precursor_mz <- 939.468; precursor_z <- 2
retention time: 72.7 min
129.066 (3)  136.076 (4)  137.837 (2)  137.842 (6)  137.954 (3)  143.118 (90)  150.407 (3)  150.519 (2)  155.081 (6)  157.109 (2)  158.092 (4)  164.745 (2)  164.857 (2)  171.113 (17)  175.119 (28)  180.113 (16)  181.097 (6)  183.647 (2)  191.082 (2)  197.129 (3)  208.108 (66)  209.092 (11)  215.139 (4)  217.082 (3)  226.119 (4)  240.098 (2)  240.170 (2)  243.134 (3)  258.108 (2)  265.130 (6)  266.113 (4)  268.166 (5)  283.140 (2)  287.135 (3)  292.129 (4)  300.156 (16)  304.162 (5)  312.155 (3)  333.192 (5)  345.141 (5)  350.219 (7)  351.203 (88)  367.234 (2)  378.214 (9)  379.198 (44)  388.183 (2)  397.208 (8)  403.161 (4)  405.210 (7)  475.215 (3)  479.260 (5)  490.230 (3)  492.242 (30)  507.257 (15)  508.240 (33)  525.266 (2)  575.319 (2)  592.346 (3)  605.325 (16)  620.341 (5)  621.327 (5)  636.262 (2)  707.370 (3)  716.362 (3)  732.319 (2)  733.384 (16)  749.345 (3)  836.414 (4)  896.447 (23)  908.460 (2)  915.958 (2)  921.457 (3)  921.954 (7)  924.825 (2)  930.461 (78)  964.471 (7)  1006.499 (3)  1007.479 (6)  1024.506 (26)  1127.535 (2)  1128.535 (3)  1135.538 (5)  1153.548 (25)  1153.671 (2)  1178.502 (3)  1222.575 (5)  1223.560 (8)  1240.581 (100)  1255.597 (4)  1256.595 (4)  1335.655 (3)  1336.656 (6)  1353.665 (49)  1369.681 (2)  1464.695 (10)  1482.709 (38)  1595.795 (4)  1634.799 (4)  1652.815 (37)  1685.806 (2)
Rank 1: QPGIEISEQYQISTER
Est. probability: 0.99
Chemical formula: C80H128N22O30; Calculated monoisotopic mass: 1876.9167 Da; Bonds covered: 14 of 15; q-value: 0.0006; Stretches of unproven order: Q1-P2
Peak labels: 136.076 (imm. Y), 143.118 (int. GI-CO), 155.081 (int. PG), 157.109 (y1-H2O), 158.092 (y1-NH3), 171.113 (int. GI), 175.119 (y1), 208.108 (b2-H2O), 209.092 (b2-NH3), 215.139 (int. IE-CO), 217.082 (int. SE), 226.119 (b2), 240.098 (int. EQ-H2O), 243.134 (int. IE), 258.108 (int. EQ), 265.130 (b3-H2O), 266.113 (b3-NH3), 268.166 (int. PGI), 283.140 (b3), 287.135 (y2-NH3), 292.129 (int. QY), 300.156 (int. GIE), 304.162 (y2), 345.141 (int. SEQ), 378.214 (b4-H2O), 379.198 (b4-NH3), 388.183 (y3-NH3), 397.208 (int. PGIE), 405.210 (y3), 475.215 (y4-NH3), 492.242 (y4), 507.257 (b5-H2O), 508.240 (b5-NH3), 525.266 (b5), 605.325 (y5), 620.341 (b6-H2O), 621.327 (b6-NH3), 707.370 (b7-H2O), 716.362 (y6-NH3), 733.384 (y6), 836.414 (b8-H2O), 896.447 (y7), 930.461 (prec-H2O^2), 964.471 (b9-H2O), 1006.499 (y8-H2O), 1007.479 (y8-NH3), 1024.506 (y8), 1127.535 (b10-H2O), 1135.538 (y9-H2O), 1153.548 (y9), 1222.575 (y10-H2O), 1223.560 (y10-NH3), 1240.581 (y10), 1255.597 (b11-H2O), 1256.595 (b11-H2O isotope), 1335.655 (y11-H2O), 1353.665 (y11), 1464.695 (y12-H2O), 1482.709 (y12), 1595.795 (y13), 1634.799 (y14-H2O), 1652.815 (y14), 1685.806 (b15-H2O)

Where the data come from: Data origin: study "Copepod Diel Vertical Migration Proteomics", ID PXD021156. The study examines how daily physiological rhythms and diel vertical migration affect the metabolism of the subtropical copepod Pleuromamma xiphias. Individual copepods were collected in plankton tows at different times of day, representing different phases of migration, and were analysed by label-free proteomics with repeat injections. Recorded for this sample: organism: Pleuromamma xiphias; material: whole body (single copepod); setting: open ocean, subtropical Atlantic, plankton tow. Protein cleavage by trypsin. Mass spectrometer: Q Exactive. Fragmentation method: HCD.